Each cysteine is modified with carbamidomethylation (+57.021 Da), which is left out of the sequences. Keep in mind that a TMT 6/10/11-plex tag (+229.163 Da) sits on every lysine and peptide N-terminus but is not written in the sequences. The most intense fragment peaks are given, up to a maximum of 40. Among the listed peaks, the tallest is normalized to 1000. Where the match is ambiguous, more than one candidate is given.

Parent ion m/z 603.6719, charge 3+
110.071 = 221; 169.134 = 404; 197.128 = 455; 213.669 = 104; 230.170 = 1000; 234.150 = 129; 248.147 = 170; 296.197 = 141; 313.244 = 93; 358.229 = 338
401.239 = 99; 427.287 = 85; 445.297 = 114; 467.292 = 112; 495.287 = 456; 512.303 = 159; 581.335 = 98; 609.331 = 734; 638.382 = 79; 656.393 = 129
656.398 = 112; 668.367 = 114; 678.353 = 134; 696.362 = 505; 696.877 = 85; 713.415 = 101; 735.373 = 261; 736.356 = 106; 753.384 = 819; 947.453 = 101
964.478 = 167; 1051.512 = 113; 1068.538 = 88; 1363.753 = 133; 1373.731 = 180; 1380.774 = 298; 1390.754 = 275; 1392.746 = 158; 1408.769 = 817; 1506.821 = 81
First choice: QHNSGPNSKPVVS (prob. 0.99)
Modifications: only the fixed ones
Chemical formula: C72[13C]8H131N21[15N]2O24
Calculated monoisotopic mass: 1807.9946 Da
Precursor error: -0.4 ppm
Intensity explained: 85%
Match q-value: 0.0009
What each peak is:
401.239	y4
358.229	b1
495.287	b2
248.147	b2^2
609.331	b3
696.362	b4
753.384	b5
964.478	b7
1051.512	b8
1408.769	b9
678.353	b4-H2O
735.373	b5-H2O
736.356	b5-NH3
947.453	b7-NH3
1390.754	b9-H2O
467.292	a2
581.335	a3
668.367	a4
1380.774	a9
169.134	internal PV-CO
197.128	internal PV
296.197	internal PVV
427.287	internal SK-H2O
445.297	internal SK
656.393	internal PNSK
110.071	immonium H
230.170	whole tag

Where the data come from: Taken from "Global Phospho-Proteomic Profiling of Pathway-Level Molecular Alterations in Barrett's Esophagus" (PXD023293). Sample source (organism): Homo sapiens. Recorded for this sample: material: esophageal biopsy; multiplexed: Barrett's esophagus, paired adjacent normal and non-Barrett's control biopsies. Proteins were proteolysed with trypsin. These spectra were measured on Q Exactive HF-X. The peak lists were processed by MaxQuant, which moves fragments of known charge to their 1+ m/z.